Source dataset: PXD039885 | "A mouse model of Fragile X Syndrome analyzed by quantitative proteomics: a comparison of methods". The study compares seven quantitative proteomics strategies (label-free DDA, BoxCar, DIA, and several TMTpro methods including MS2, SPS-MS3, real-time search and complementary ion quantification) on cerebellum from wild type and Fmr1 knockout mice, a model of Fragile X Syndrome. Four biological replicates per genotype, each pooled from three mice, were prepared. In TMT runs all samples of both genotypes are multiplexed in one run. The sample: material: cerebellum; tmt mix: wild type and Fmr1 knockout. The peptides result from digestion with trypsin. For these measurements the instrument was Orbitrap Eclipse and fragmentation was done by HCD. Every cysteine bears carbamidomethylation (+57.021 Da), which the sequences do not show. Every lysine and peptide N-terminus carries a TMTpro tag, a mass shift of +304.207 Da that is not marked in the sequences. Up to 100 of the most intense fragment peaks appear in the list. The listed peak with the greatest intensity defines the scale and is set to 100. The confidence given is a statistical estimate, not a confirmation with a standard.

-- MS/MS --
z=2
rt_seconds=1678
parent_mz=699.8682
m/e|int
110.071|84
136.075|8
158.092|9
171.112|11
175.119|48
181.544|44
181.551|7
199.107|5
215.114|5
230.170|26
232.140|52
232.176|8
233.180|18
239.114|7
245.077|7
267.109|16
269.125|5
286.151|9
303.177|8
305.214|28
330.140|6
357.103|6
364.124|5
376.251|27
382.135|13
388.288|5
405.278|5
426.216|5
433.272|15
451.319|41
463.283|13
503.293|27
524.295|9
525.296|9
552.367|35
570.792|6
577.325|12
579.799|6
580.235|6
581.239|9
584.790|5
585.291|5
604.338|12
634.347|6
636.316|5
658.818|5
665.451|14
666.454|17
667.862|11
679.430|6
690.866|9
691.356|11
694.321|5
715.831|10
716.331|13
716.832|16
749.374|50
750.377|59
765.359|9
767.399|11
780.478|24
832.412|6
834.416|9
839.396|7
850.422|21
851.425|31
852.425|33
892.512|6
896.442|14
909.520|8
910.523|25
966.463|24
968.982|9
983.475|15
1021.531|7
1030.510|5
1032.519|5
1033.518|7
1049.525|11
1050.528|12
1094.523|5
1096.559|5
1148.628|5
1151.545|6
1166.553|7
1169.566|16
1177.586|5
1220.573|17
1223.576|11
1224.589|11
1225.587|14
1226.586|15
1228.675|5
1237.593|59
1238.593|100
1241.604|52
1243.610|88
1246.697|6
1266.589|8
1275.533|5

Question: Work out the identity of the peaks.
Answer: 750.377 -> b4-NH3, 175.119 -> y1, 852.425 -> y7, 305.214 -> intact tag, 503.293 -> y4, 966.463 -> y8, 433.272 -> b1, 983.475 -> b6, 896.442 -> b5, 604.338 -> b3, 767.399 -> b4, 691.356 -> precursor-NH3++, 158.092 -> y1-NH3, 834.416 -> y7-H2O, 690.866 -> precursor-H2O++, 286.151 -> y2-NH3, 303.177 -> y2, 136.075 -> immonium Y, 405.278 -> a1, 1096.559 -> b7

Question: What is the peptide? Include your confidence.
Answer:
#1 QNGYESLQR: 99%
Another precursor seems to contribute: ASNGDTPTHEDLTK, 3+, precursor 698.70. Ions: 451.319 -> y1, 463.283 -> b2, 552.367 -> y2, 577.325 -> b3, 634.347 -> b4, 665.451 -> y3, 749.374 -> b5, 780.478 -> y4, 850.422 -> b6, 909.520 -> y5